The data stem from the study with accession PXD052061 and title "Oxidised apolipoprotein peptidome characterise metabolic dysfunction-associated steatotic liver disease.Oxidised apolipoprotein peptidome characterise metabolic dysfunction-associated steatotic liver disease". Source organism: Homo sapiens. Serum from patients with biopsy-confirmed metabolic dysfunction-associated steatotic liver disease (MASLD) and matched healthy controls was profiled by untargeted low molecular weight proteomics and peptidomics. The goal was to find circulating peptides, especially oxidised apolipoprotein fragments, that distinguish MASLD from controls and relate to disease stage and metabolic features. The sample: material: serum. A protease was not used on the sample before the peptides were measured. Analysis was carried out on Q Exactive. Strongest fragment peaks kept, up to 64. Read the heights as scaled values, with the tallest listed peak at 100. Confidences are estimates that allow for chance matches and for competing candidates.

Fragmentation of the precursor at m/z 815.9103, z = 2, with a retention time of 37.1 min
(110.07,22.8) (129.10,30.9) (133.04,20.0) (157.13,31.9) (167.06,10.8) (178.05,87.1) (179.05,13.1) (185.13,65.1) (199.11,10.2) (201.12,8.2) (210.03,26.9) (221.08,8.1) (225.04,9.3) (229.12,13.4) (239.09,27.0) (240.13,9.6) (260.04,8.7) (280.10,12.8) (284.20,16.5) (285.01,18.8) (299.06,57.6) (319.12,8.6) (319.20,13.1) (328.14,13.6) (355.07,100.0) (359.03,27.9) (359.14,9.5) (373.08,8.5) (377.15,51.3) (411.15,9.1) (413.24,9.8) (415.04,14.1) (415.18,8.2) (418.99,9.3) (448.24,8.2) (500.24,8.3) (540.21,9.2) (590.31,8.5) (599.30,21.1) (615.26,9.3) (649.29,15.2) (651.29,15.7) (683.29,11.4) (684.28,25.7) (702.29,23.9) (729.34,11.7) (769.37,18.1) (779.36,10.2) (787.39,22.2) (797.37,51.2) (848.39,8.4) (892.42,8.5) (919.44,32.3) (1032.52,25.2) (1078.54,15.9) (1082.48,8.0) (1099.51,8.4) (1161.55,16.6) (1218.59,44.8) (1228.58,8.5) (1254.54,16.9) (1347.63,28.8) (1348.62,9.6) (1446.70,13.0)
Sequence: ALVEGEIAEEAAEKAT (very strong, 99%)
PTMs: none | Formula: C69H115N17O28 | Matched intensity: 27% | Bonds covered: 10 of 15 | From protein: Caveolae-associated protein 2 (CAVIN2, O95810) | Location: 345-360 | Species: Homo sapiens | Residues whose order the peaks leave open: A1-L2, K14-T16
Fragment ions:
319.20 → y3
448.24 → y4
590.31 → y6
848.39 → y8
919.44 → y9
1032.52 → y10
1161.55 → y11
1218.59 → y12
1347.63 → y13
1446.70 → y14
185.13 → b2
284.20 → b3
413.24 → b4
599.30 → b6
157.13 → a2
415.18 → internal VEGE